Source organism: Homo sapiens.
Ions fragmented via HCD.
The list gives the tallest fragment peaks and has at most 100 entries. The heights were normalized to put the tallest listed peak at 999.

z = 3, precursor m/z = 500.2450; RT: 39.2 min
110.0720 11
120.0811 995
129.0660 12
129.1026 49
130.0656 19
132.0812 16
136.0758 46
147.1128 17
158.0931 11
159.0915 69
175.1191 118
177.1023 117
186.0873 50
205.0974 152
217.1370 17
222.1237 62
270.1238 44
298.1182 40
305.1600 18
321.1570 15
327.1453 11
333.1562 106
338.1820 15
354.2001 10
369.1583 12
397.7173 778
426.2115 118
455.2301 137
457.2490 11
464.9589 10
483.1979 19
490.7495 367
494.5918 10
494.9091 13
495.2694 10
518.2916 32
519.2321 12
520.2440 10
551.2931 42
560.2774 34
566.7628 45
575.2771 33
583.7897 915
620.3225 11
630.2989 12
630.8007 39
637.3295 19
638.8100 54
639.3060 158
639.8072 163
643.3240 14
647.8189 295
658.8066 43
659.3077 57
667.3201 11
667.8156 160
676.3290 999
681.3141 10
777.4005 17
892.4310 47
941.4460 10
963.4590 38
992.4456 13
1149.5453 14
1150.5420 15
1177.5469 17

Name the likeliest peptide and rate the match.
FGQWADSRANTVF
ID confidence: 90%

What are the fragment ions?
551.2931 [y5]; 354.2001 [y6(2+)]; 397.7173 [y7(2+)]; 455.2301 [y8(2+)]; 490.7495 [y9(2+)]; 583.7897 [y10(2+)]; 647.8189 [y11(2+)]; 676.3290 [y12(2+)]; 205.0974 [b2]; 333.1562 [b3]; 519.2321 [b4]; 667.3201 [b12(2+)]; 777.4005 [y7-17]; 892.4310 [y8-17]; 963.4590 [y9-17]; 1149.5453 [y10-17]; 575.2771 [y10-17(2+)]; 638.8100 [y11-18(2+)]; 639.3060 [y11-17(2+)]; 667.8156 [y12-17(2+)]; 658.8066 [b12-17(2+)]; 177.1023 [a2]; 305.1600 [a3]; 158.0931 [int GQ-28]; 186.0873 [int GQ]; 120.0811 [imm. F]; 159.0915 [imm. W]; 639.8072 [y11-17(2+) 13C]; 659.3077 [b12-17(2+) 13C]; 1150.5420 [y10-17 13C]